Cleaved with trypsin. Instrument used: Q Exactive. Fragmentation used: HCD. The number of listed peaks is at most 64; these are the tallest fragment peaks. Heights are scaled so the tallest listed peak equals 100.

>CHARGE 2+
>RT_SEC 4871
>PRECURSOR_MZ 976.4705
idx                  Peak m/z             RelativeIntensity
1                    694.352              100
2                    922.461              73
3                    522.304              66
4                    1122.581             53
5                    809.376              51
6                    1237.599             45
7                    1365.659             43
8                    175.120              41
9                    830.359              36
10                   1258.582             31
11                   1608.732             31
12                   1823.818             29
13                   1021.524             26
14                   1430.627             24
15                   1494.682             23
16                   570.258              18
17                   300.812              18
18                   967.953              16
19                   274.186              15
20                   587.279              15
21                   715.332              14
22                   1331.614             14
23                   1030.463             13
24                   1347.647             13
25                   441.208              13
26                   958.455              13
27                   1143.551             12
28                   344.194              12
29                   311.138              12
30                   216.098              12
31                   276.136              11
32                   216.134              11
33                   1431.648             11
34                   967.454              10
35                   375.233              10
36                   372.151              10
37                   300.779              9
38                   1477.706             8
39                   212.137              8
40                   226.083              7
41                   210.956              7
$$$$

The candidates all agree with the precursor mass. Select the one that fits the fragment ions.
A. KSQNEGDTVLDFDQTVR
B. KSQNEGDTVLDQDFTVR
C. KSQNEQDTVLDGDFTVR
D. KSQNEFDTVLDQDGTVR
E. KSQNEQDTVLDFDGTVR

(C)
b and y ion matches: 10 for A, 12 for B, 23 for C, 10 for D and 21 for E.

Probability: 0.99
Matched peaks:
y1 175.120
internal SQ 216.098
b2 216.134
y2 274.186
b3 344.194
internal QNE 372.151
y3 375.233
b4-NH3 441.208
y4 522.304
b5-NH3 570.258
b5 587.279
y6 694.352
b6 715.332
y7 809.376
b7 830.359
y8 922.461
parent-H2O^2+ 967.454
parent-NH3^2+ 967.953
y9 1021.524
b9 1030.463
y10 1122.581
b10 1143.551
y11 1237.599
b11 1258.582
y12-H2O 1347.647
y12 1365.659
b13 1430.627
y13 1494.682
y14 1608.732
y16 1823.818